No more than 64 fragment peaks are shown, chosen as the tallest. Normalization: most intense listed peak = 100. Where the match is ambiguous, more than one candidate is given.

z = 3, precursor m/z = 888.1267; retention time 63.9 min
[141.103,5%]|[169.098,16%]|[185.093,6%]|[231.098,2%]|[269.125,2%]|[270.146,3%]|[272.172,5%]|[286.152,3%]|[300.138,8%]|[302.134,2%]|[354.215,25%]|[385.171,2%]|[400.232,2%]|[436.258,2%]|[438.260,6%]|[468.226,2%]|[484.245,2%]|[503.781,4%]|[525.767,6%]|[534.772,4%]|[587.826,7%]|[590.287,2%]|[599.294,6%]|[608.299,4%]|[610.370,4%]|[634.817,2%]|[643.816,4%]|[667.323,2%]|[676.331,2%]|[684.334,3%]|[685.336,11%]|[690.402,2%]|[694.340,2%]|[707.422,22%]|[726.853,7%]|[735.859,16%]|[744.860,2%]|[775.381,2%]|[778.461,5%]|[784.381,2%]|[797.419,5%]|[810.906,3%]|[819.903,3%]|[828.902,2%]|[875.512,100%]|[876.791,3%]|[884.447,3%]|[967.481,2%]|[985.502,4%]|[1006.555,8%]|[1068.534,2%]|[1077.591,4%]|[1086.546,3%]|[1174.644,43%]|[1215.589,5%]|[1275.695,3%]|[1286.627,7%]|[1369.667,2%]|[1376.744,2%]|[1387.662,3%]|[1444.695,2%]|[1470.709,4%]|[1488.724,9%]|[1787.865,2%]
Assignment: ERPATELSTTEATTPAMPAPPLQPR, high, 99%
Elemental formula: C114H188N32O39S; Mass error: +5.7 ppm; Matched intensity: 90%; Protein's organism: Homo sapiens; Precursor neutral mass: 2661.358 Da; Residues whose order the peaks leave open: E1-R2, P3-E6, P21-L22, P24-R25
Peak annotations:
272.172 → y2 +PR
400.232 → y3 +Q
610.370 → y5 +PL
707.422 → y6 +P
354.215 → y6++
778.461 → y7 +A
875.512 → y8 +P
438.260 → y8++
1006.555 → y9 +M
503.781 → y9++
1077.591 → y10 +A
1174.644 → y11 +P
587.826 → y11++
1275.695 → y12 +T
1376.744 → y13 +T
286.152 → b2 +ER
684.334 → b6
797.419 → b7 +L
884.447 → b8 +S
985.502 → b9 +T
1086.546 → b10 +T
1215.589 → b11 +E
608.299 → b11++
1286.627 → b12 +A
643.816 → b12++
694.340 → b13++ +T
1488.724 → b14 +T
744.860 → b14++
1787.865 → b17 +PAM
690.402 → y6-NH3
269.125 → b2-NH3
967.481 → b9-H2O
484.245 → b9-H2O++
1068.534 → b10-H2O
534.772 → b10-H2O++
599.294 → b11-H2O++
634.817 → b12-H2O++
1369.667 → b13-H2O
685.336 → b13-H2O++
1470.709 → b14-H2O
735.859 → b14-H2O++
784.381 → b15-H2O++
819.903 → b16-H2O++
141.103 → internal PA-CO
169.098 → internal PA
231.098 → internal TE
270.146 → internal PAT
300.138 → internal PAM
302.134 → internal ATE
436.258 → internal PPLQ
468.226 → internal PAMPA

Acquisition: Species sampled: Homo sapiens. For digestion, trypsin was used. Fragmentation mode: HCD.